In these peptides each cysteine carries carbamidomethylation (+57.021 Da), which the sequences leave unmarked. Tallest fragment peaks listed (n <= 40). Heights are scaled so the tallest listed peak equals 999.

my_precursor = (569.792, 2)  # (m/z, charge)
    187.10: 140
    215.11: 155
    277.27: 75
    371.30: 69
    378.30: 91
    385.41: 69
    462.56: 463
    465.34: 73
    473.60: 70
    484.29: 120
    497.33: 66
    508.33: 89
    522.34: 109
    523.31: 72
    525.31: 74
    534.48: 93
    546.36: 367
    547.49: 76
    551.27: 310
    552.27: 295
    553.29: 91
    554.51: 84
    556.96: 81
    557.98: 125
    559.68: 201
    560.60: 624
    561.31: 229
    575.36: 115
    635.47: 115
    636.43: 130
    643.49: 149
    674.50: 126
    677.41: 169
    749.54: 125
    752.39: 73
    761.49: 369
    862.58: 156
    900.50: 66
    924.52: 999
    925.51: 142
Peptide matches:
- DVYSVIWEK: 0.99
Modifications: none
Elemental formula: C54H79N11O16
Theoretical neutral mass: 1137.5706 Da
Cleavages seen: 5 of 8
From protein: Inactive hydroxysteroid dehydrogenase-like protein 1 (CGI_10001310, K1PEM6)
Organism: Magallana gigas
Measured neutral mass: 1137.569 Da
Order not fixed by the main ion series: D1-V2, W7-K9
Fragment ions: y4 at 575.36, y5 at 674.50, y6 at 761.49, y7 at 924.52, b2 at 215.11, b3 at 378.30, b4 at 465.34, b6 at 677.41, b5-18 at 546.36, a2 at 187.10, prec-18^2 at 560.60, b5-18 iso1 at 547.49, y7 iso1 at 925.51

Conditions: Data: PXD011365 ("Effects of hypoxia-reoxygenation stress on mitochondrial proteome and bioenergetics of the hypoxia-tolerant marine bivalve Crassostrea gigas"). Species sampled: Magallana gigas. Sample conditions: material: gill mitochondria; extract: phosphoprotein-enriched mitochondrial proteins. enzyme=trypsin. Expect fragment mass errors of up to 0.5 m/z.